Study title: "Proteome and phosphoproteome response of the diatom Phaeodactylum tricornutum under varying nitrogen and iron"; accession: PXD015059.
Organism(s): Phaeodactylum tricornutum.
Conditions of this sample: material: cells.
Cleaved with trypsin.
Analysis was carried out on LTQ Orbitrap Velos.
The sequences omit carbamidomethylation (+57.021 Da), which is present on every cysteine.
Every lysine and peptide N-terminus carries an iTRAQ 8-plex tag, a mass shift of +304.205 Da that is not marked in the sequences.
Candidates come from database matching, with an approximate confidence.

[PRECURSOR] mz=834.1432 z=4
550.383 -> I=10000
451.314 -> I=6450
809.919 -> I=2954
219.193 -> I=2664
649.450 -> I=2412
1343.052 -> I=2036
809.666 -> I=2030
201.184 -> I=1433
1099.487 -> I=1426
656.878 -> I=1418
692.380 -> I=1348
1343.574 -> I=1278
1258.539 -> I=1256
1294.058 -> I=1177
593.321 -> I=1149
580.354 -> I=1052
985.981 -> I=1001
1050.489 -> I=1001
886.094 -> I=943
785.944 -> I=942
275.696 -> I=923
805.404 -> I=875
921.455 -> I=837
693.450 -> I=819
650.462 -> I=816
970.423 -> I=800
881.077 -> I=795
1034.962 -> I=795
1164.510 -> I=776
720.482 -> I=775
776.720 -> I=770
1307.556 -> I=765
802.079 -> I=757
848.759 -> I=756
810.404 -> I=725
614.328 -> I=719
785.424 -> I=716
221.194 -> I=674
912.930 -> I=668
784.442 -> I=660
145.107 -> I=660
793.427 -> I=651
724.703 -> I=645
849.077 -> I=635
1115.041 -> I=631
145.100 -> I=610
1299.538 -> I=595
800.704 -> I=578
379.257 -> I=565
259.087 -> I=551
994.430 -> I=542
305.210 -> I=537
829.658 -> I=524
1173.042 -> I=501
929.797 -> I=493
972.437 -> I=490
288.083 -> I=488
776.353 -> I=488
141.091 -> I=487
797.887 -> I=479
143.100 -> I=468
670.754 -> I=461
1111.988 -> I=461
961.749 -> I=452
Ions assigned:
451.31: y1
550.38: y2
275.70: y2^2
649.45: y3
720.48: y4
593.32: b3
692.38: b4
793.43: b5
656.88: b7^2
797.89: b9^2
912.93: b11^2
970.42: b12^2
1034.96: b13^2
1099.49: b14^2
1307.56: b18^2
1343.05: b19^2
921.46: b12-98^2
985.98: b13-98^2
1050.49: b14-98^2
1258.54: b18-98^2
1294.06: b19-98^2
1343.57: b20-98^2
809.67: p-98^4
829.66: p-18^4
288.08: DGD internal
305.21: whole tag
809.92: p-98^4 M+1
Assignment: SSNVTSKS[+79.9663]DDDDEEEDGDAVVK
Posterior probability: 70%
Close rivals: SSNVTS[+79.9663]KSDDDDEEEDGDAVVK [25%]
Too few site-determining ions to place the modification firmly.
Species: Phaeodactylum tricornutum | Observed mass: 3332.544 Da